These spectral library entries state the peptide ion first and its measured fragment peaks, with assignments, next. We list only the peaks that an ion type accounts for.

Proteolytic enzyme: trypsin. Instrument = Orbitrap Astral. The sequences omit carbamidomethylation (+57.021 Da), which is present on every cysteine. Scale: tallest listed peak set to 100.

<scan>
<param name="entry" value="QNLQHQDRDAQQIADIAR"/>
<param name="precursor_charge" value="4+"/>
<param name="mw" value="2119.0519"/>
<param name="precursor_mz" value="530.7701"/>
<Mz>110.071 112.087 157.133 158.092 159.076 175.119 185.128 187.071 225.098 229.129 243.108 246.156 300.154 338.182 339.166 356.192 359.240 457.241 467.222 471.231 474.267 545.304 559.260 559.751 595.271 603.782 604.284 658.388 658.807 659.299 667.813 722.837 723.329 732.342 750.381 750.885 769.418</Mz>
<I>18 6 8 11 25 42 7 11 9 20 5 14 11 6 5 7 61 11 7 10 47 100 6 23 24 20 24 15 24 50 34 8 31 6 5 7 5</I>
<ann>"imm H" "imm R-NH3" "internal IA-CO" "y_1-NH3" "internal DA-CO" "y_1" "internal IA" "internal DA" "b_2-H2O" "y_2-NH3" "b_2" "y_2" "internal IAD" "b_3-H2O" "b_3-NH3" "b_3" "y_3" "y_4-NH3" "b_4-NH3" "internal RDAQ" "y_4" "y_5" "b_9-H2O^2+" "b_9-NH3^2+" "b_10-NH3^2+" "b_10^2+" "b_5-NH3" "y_6" "b_11-H2O^2+" "b_11-NH3^2+" "b_11^2+" "b_12-H2O^2+" "b_12-NH3^2+" "b_6-NH3" "y_13^2+" "y_13^2+ isotope" "y_7-NH3"</ann>
</scan>
Confidence: confident

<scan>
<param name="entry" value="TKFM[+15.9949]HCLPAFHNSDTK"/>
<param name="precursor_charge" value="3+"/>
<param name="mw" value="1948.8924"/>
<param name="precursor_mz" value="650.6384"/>
<Mz>110.071 120.080 129.102 147.113 230.150 248.160 351.164 411.175 454.167 467.716 508.743 564.261 597.314 701.319 821.342 848.387 851.877 870.426 934.425 1016.478</Mz>
<I>23 12 100 27 29 94 12 18 14 18 31 17 13 19 17 20 33 14 20 45</I>
<ann>"imm H" "imm F" "y_1-H2O" "y_1" "b_2" "y_2" "y_6^2+" "b_6^2+" "internal HNSD" "b_7^2+" "y_9^2+" "y_5" "b_5-CH4SO" "y_6" "b_6" "y_7" "b_14^2+" "b_7-CH4SO" "b_7" "y_9"</ann>
</scan>
Confidence: confident